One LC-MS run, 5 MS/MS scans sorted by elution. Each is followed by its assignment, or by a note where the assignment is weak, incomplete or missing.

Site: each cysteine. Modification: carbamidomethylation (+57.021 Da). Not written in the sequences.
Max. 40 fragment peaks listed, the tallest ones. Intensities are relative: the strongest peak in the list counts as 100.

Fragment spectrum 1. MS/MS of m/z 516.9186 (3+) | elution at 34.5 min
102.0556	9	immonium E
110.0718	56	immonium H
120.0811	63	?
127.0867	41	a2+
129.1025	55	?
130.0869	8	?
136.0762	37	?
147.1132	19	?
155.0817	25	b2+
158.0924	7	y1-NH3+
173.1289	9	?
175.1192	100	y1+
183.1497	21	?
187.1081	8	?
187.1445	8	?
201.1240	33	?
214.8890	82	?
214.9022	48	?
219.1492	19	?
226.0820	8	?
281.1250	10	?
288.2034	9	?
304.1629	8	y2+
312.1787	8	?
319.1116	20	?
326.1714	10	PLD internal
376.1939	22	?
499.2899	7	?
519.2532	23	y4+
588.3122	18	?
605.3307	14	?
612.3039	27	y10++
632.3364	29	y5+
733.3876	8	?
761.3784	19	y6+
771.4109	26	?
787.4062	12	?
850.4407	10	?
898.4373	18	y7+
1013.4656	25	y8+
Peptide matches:
  GPGNPLDHQ[+0.9840]ITNER, probability 0.99
Backbone bonds with an ion: 9 of 13

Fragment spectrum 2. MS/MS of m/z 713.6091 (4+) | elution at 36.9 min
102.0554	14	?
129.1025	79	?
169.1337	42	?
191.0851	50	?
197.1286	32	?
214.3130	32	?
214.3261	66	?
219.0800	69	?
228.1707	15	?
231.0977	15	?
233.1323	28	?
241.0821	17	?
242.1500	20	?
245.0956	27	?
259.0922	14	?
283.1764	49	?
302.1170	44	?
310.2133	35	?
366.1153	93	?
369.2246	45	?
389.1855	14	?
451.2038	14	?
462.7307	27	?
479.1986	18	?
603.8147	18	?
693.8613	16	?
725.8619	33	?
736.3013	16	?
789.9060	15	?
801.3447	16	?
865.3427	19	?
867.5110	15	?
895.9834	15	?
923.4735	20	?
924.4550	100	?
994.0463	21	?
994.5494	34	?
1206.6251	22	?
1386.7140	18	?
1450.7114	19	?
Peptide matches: not identified

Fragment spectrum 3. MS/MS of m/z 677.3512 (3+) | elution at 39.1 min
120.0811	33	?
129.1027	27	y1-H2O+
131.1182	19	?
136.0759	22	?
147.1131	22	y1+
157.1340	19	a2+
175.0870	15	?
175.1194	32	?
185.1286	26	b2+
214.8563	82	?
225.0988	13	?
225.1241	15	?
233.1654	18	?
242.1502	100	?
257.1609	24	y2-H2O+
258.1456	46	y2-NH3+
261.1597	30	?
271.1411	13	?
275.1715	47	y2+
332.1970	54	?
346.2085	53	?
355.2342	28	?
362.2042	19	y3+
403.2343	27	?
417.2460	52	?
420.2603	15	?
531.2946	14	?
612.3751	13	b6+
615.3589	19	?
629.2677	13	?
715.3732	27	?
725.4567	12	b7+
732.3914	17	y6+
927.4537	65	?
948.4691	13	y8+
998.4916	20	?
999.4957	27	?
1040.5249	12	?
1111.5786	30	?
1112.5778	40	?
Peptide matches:
  IAIKDALNENSQ[+0.9840]LQESQK, probability 0.65
  IAIKDALNEN[+0.9840]SQLQESQK, probability 0.20
  IAIKDALN[+0.9840]ENSQLQESQK, probability 0.10
Too few site-determining ions to place the modification firmly.

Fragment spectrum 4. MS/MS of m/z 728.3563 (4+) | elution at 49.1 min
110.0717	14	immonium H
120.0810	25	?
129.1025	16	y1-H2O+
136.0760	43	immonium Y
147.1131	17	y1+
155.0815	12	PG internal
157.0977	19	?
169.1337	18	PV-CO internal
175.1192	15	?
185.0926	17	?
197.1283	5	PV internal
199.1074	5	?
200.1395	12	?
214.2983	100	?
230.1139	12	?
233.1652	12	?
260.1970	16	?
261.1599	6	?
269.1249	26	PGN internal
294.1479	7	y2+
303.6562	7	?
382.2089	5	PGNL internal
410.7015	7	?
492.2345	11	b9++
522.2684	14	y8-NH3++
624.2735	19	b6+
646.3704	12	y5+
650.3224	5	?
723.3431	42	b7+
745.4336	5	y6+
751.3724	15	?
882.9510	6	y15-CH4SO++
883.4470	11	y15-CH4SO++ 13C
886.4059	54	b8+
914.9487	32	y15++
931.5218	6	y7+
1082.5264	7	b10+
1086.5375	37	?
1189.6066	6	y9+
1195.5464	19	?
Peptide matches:
  N[+0.9840]NASHVVYPVPGNLEEEEWVRPVM[+15.9949]K, probability 0.45
  NN[+0.9840]ASHVVYPVPGNLEEEEWVRPVM[+15.9949]K, probability 0.40
Too few site-determining ions to place the modification firmly.

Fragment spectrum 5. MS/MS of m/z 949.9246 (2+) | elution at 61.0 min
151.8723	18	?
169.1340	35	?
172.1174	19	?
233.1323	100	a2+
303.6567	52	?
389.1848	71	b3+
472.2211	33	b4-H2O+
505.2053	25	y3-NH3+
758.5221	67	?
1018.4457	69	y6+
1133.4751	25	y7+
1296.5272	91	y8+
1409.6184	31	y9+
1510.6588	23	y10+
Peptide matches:
  M[+15.9949]LQTLYDYFWW[+31.9898]ER, probability 0.25
  M[+15.9949]LQTLYDYFW[+31.9898]WER, probability 0.10
Too few site-determining ions to place the modification firmly.

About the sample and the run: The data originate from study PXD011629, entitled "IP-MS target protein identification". Recorded for this sample: material: SDS-PAGE gel band of immunoprecipitate; treatment: immunoprecipitation with monoclonal antibody; extract: antibody pull-down, in-gel digest. The peptides result from digestion with trypsin. These are HCD spectra.